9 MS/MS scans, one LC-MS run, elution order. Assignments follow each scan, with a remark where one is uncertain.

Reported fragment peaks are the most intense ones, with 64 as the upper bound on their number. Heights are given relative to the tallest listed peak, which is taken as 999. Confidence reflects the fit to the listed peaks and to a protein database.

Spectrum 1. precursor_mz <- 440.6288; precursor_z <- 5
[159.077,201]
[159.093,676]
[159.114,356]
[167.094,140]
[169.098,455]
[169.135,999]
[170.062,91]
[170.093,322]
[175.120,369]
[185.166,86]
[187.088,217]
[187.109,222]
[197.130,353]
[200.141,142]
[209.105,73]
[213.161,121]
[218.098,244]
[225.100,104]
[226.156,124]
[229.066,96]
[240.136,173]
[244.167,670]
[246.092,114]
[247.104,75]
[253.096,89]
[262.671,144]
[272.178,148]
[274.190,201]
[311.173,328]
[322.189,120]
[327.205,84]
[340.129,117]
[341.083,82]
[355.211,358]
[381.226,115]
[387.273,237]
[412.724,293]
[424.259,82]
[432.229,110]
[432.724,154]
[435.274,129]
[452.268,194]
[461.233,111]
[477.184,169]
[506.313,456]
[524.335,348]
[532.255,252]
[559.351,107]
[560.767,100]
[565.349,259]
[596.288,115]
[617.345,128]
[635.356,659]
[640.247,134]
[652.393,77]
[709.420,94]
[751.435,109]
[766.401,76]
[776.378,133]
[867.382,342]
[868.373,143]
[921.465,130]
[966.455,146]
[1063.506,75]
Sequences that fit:
1. VSAPVNLYH[+57.0215]SHDAWLAHPK (15%)
2. VSAPVNLYHSH[+57.0215]DAWLAHPK (15%)
Fragment annotation under the best match: [(159.093, "imm. W"), (159.114, "a2+"), (169.098, "b2-H2O+"), (187.109, "b2+"), (226.156, "y2-H2O+"), (240.136, "b3-H2O+"), (244.167, "y2+"), (311.173, "int PVN"), (322.189, "int LAH"), (327.205, "int VNL"), (340.129, "int SHD"), (381.226, "y3+"), (424.259, "int PVNL"), (452.268, "y4+"), (565.349, "y5+"), (751.435, "y6+")]

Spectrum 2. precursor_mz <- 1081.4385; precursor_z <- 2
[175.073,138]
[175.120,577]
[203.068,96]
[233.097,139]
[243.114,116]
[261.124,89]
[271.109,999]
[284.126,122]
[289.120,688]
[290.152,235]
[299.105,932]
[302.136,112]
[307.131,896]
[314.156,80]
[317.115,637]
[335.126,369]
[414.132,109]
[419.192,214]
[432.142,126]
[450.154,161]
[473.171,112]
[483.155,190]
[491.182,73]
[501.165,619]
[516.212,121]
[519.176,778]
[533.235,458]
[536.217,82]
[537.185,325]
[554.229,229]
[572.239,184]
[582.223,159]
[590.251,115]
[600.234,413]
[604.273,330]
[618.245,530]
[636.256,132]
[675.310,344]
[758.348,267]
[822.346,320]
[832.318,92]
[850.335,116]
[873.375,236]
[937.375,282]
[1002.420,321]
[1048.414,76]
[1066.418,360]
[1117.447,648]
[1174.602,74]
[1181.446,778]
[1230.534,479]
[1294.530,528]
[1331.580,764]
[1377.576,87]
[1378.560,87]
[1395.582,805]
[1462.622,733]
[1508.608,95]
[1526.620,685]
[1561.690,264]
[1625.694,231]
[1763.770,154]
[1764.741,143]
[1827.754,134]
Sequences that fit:
1. [+43.0058]-EYNSVMTLDEDM[+15.9949]AANEDR (45%)
Fragment annotation: [(175.120, "y1+"), (233.097, "int MT"), (419.192, "y3+"), (516.212, "y4-NH3+"), (533.235, "y4+"), (582.223, "y10-H2O++"), (604.273, "y5+"), (675.310, "y6+"), (758.348, "y7-CH4SO+"), (822.346, "y7+"), (873.375, "y8-CH4SO+"), (937.375, "y8+"), (1002.420, "y9-CH4SO+"), (1048.414, "y9-H2O+"), (1066.418, "y9+"), (1117.447, "y10-CH4SO+"), (1181.446, "y10+"), (1230.534, "y11-CH4SO+"), (1294.530, "y11+"), (1331.580, "y12-CH4SO+"), (1377.576, "y12-H2O+"), (1378.560, "y12-NH3+"), (1395.582, "y12+"), (1462.622, "y13-CH4SO+"), (1508.608, "y13-H2O+"), (1526.620, "y13+"), (1561.690, "y14-CH4SO+"), (1625.694, "y14+")]

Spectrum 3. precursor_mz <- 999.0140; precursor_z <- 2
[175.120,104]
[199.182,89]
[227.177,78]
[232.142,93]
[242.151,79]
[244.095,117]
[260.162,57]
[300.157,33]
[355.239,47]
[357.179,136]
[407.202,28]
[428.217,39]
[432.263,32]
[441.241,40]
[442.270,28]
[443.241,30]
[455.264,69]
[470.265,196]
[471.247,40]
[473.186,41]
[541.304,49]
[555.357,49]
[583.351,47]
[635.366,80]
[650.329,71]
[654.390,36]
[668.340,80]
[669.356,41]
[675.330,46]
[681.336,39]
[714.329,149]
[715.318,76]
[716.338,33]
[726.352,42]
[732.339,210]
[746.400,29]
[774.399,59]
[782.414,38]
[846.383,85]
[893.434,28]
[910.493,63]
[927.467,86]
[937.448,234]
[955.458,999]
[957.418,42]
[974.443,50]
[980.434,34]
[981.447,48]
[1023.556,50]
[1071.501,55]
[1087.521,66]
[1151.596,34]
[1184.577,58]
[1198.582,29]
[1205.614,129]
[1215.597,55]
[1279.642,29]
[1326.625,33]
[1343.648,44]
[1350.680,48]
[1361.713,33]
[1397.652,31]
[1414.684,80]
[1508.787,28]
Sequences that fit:
1. ILQDIAQQLQNPNNM[+15.9949]P[+15.9949]K (75%)
Fragment annotation: [(199.182, "a2+"), (227.177, "b2+"), (242.151, "y2-H2O+"), (260.162, "y2+"), (300.157, "int DIA"), (355.239, "b3+"), (357.179, "int LQD"), (407.202, "y3+"), (428.217, "int QDIA"), (442.270, "a4+"), (470.265, "b4+"), (473.186, "int PNNM[+15.9949]"), (555.357, "a5+"), (583.351, "b5+"), (654.390, "b6+"), (668.340, "y6-CH4SO+"), (715.318, "y6-NH3+"), (732.339, "y6+"), (846.383, "y7+"), (957.418, "y8-NH3+"), (974.443, "y8+"), (1087.521, "y9+"), (1151.596, "y10-CH4SO+"), (1215.597, "y10+"), (1279.642, "y11-CH4SO+"), (1326.625, "y11-NH3+"), (1343.648, "y11+"), (1350.680, "y12-CH4SO+"), (1397.652, "y12-NH3+"), (1414.684, "y12+")]

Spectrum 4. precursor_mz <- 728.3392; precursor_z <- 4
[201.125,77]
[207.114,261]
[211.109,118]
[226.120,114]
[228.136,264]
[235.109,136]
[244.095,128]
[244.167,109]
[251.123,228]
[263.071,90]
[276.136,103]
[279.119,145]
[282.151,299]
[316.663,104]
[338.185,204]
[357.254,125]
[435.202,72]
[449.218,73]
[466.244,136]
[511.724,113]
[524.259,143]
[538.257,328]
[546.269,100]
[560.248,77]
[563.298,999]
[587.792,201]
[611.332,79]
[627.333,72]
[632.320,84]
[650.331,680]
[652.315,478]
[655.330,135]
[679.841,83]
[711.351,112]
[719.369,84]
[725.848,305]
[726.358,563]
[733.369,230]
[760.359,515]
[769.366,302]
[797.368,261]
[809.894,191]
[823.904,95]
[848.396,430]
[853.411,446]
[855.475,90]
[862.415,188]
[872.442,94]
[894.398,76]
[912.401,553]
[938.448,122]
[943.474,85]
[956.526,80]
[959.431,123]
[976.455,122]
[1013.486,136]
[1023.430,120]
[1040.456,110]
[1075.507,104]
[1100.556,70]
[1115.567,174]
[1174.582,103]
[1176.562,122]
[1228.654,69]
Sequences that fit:
1. AIVM[+31.9898]AHAPDHVEFSVSFQDM[+15.9949]SPQYR (85%)
Modified residues: dioxidation on M4 and oxidation on M20
Fragment annotation: [(207.114, "int FS-CO"), (226.120, "int PQ"), (235.109, "int FS"), (244.095, "int QD"), (263.071, "int DM[+15.9949]"), (276.136, "int FQ"), (282.151, "y4++"), (316.663, "y5-H2O++"), (338.185, "y2+"), (449.218, "y3-NH3+"), (466.244, "y3+"), (511.724, "y8-H2O++"), (538.257, "b10++"), (546.269, "b15+++"), (563.298, "y4+"), (587.792, "b11++"), (627.333, "a6+"), (632.320, "y5-H2O+"), (650.331, "y5+"), (652.315, "b12++"), (655.330, "b6+"), (725.848, "b13++"), (733.369, "y6-CH4SO+"), (760.359, "b14-H2O++"), (769.366, "b14++"), (797.368, "y6+"), (809.894, "b15-H2O++"), (848.396, "y7-CH4SO+"), (853.411, "b16-H2O++"), (862.415, "b16++"), (912.401, "y7+"), (938.448, "b9+"), (976.455, "y8-CH4SO+"), (1023.430, "y8-NH3+"), (1040.456, "y8+"), (1075.507, "b10+"), (1174.582, "b11+")]

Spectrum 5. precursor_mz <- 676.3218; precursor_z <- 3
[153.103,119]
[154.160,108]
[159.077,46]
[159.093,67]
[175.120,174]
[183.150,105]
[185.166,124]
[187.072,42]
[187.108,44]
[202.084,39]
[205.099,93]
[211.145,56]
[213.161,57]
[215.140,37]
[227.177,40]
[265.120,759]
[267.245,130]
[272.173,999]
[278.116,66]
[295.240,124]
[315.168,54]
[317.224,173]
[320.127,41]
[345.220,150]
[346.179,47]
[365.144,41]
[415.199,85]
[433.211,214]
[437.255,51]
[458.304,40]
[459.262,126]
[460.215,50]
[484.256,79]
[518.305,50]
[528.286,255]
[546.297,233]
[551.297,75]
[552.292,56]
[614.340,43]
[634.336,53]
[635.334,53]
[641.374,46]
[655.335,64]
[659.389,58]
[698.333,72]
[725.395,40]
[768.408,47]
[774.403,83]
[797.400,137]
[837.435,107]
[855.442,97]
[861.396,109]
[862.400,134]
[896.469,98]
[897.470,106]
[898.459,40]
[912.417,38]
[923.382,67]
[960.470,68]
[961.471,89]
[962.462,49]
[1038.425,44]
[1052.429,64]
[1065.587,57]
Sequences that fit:
1. LENPQHGNFNEQLPDPR with a sodium ion in place of a proton (+21.982 Da) (unlocalised) (30%)
Fragment annotation: [(175.120, "y1+"), (265.120, "b2+"), (272.173, "y2+"), (484.256, "y4+"), (725.395, "y6+")]

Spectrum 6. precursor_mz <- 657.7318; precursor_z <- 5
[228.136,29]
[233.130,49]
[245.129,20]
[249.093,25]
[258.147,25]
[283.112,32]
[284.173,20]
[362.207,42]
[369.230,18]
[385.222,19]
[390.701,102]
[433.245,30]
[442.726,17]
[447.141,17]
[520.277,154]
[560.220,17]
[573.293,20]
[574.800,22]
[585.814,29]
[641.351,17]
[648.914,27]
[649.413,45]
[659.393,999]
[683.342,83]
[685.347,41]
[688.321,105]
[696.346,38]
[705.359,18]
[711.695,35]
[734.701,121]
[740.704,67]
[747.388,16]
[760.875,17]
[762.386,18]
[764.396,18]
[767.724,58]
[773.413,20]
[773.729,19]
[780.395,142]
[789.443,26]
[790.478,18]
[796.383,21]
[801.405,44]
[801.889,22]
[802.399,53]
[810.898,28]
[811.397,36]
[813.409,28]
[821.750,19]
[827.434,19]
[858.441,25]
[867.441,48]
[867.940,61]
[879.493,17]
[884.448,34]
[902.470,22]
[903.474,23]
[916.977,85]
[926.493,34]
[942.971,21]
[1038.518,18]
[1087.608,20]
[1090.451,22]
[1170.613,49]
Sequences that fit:
1. FRVEPLHPD[+57.0215]QDQTLVHYSVWPYSASQK (45%)
2. FRVEPLH[+57.0215]PDQDQTLVHYSVWPYSASQK (15%)
3. FRVEPLHPDQD[+57.0215]QTLVHYSVWPYSASQK (5%)
Fragment annotation under the best match: [(258.147, "y2-NH3+"), (362.207, "y3+"), (385.222, "int RVE"), (390.701, "y7++"), (433.245, "y4+"), (520.277, "y5+"), (574.800, "b9++"), (683.342, "y6+"), (696.346, "b11++"), (711.695, "b17+++"), (740.704, "b18+++"), (762.386, "y7-H2O+"), (773.729, "b19+++"), (780.395, "y7+"), (801.889, "b13-H2O++"), (810.898, "b13++"), (811.397, "b13++ M+1"), (858.441, "b14-H2O++"), (867.441, "b14++"), (867.940, "b14++ M+1"), (879.493, "b7+"), (916.977, "b15++")]

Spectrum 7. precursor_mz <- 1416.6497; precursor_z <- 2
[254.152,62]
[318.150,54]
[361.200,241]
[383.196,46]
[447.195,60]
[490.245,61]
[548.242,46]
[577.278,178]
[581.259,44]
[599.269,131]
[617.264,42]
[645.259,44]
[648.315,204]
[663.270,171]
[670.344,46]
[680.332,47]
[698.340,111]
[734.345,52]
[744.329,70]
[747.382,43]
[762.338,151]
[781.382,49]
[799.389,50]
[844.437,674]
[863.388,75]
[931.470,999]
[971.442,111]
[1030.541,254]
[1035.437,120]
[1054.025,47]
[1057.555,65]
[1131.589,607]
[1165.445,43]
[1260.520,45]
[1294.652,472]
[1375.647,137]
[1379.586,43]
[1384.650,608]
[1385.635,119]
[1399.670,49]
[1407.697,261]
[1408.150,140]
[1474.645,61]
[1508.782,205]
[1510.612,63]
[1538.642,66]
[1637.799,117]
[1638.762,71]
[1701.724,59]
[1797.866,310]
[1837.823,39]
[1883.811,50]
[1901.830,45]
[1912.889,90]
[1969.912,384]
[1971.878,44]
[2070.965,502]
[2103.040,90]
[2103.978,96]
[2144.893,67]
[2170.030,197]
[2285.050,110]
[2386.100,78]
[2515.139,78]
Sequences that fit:
1. [+42.0106]-KM[+15.9949]ETDVTGDC[+57.0215]ETLYTVSPVASEWR (90%)
Modified residues: acetylation on the N-terminus, oxidation on M2 and carbamidomethylation on C10
Fragment annotation: [(254.152, "b2-CH4SO+"), (318.150, "b2+"), (361.200, "y2+"), (383.196, "b3-CH4SO+"), (447.195, "b3+"), (490.245, "y3+"), (548.242, "b4+"), (577.278, "y4+"), (599.269, "b5-CH4SO+"), (645.259, "b5-H2O+"), (648.315, "y5+"), (663.270, "b5+"), (698.340, "b6-CH4SO+"), (734.345, "a6+"), (744.329, "b6-H2O+"), (747.382, "y6+"), (762.338, "b6+"), (799.389, "b7-CH4SO+"), (844.437, "y7+"), (863.388, "b7+"), (931.470, "y8+"), (971.442, "b9-CH4SO+"), (1030.541, "y9+"), (1035.437, "b9+"), (1131.589, "y10+"), (1260.520, "b11-CH4SO+"), (1294.652, "y11+"), (1384.650, "p-CH4SO++"), (1474.645, "b13-CH4SO+"), (1508.782, "y13+"), (1538.642, "b13+"), (1701.724, "b14+"), (1797.866, "y15+"), (1837.823, "b16-CH4SO+"), (1883.811, "b16-H2O+"), (1901.830, "b16+"), (1912.889, "y16+"), (1969.912, "y17+"), (2070.965, "y18+"), (2170.030, "y19+"), (2285.050, "y20+"), (2386.100, "y21+"), (2515.139, "y22+")]

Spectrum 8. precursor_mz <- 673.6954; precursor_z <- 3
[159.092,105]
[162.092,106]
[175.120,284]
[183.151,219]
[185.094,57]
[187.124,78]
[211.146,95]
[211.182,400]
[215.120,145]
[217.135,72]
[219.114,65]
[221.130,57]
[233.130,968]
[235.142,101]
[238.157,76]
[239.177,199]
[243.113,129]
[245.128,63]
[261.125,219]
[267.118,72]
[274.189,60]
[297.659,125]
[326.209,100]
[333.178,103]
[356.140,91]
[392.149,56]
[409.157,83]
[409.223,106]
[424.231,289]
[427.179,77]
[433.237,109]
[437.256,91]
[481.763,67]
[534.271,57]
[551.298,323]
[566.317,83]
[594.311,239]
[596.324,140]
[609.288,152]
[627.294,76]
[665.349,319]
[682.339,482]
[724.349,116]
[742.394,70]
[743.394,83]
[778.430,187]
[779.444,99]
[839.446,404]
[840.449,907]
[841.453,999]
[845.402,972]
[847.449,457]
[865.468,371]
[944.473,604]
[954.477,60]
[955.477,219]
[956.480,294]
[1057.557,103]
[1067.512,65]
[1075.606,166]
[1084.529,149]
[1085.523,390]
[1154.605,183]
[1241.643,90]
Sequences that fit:
1. [+26.0157]-IVSMHALSPIVYMNYVR (85%)
Modified residues: an acetaldehyde adduct on the N-terminus
Fragment annotation: [(175.120, "y1+"), (183.151, "int PI-CO"), (185.094, "int SP"), (211.146, "int PI"), (211.182, "a2+"), (239.177, "b2+"), (274.189, "y2+"), (297.659, "b5++"), (326.209, "b3+"), (333.178, "b6++"), (356.140, "int SMH"), (409.157, "int YMN"), (409.223, "int HALS"), (424.231, "b8-H2O++"), (427.179, "int SMHA"), (433.237, "b8++"), (437.256, "y3+"), (481.763, "b9++"), (534.271, "y4-NH3+"), (551.298, "y4+"), (566.317, "a5+"), (594.311, "b5+"), (665.349, "b6+"), (682.339, "y5+"), (778.430, "b7+"), (845.402, "y6+"), (847.449, "b8-H2O+"), (865.468, "b8+"), (944.473, "y7+"), (1057.557, "y8+"), (1075.606, "b10+"), (1154.605, "y9+"), (1241.643, "y10+")]

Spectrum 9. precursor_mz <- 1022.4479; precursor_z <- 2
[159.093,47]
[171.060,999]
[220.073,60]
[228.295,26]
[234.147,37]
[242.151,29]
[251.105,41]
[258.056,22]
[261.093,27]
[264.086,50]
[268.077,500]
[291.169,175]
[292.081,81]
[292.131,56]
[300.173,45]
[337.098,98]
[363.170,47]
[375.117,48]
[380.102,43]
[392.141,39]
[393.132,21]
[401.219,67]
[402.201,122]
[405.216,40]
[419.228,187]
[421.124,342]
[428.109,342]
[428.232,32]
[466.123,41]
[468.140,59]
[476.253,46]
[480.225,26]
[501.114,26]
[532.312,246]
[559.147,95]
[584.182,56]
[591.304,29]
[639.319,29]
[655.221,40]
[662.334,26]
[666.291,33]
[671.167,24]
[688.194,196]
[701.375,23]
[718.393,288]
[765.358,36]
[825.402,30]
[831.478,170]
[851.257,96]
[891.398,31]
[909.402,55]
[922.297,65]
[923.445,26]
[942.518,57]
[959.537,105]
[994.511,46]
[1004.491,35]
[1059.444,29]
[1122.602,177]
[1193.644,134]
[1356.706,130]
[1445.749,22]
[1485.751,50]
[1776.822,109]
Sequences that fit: not identified

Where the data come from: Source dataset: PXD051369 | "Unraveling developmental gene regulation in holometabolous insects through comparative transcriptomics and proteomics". Organism of origin: Bombyx mori. Conditions of this sample: material: whole animal; time: egg, freshly laid (white); stage: egg. Proteins were cut into peptides with trypsin. How were the spectra acquired? On Orbitrap Exploris 480, using HCD.